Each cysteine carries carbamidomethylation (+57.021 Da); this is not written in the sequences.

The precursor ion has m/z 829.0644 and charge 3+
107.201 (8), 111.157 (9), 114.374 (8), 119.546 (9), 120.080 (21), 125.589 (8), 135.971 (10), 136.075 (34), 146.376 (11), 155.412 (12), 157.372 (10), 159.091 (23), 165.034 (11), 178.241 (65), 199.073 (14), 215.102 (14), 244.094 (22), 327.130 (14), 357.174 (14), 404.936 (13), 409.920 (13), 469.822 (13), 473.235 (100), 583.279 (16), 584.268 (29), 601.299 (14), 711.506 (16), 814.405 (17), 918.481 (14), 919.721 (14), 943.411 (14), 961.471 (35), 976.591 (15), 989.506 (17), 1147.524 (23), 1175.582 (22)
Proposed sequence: VN(deam)GALPHIDAWYDAFNVQPNDK, 0.90
Modified residues: deamidation on N2 | Chemical formula: C113H161N29O35 | Monoisotopic mass: 2484.1710 Da | Precursor mass error: +0.2 ppm | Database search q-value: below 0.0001 | Observed mass: 2484.171 Da | Order not shown by the fragments: V1-N2, G3-A10, D13-A14, N16-V17, P19-K22
Interpreted peaks: 120.080 is imm(F), 136.075 is imm(Y), 159.091 is imm(W), 215.102 is b2, 244.094 is int(N(deam)GA), 327.130 is int(PND), 473.235 is y4, 583.279 is y5-H2O, 584.268 is y5-NH3, 601.299 is y5, 814.405 is y7, 961.471 is y8, 989.506 is b10, 1147.524 is y10, 1175.582 is b11

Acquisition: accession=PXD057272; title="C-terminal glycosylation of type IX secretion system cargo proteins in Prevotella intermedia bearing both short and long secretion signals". The sample was taken from Prevotella intermedia ATCC 25611 = DSM 20706. Sample details: strain: ATCC 25611; medium: brain-heart infusion and tryptic soy broth with hemin, vitamin K and cysteine; time: 24 h growth. Digestion enzyme: trypsin. Recorded with HCD fragmentation (instrument: Orbitrap Fusion Lumos).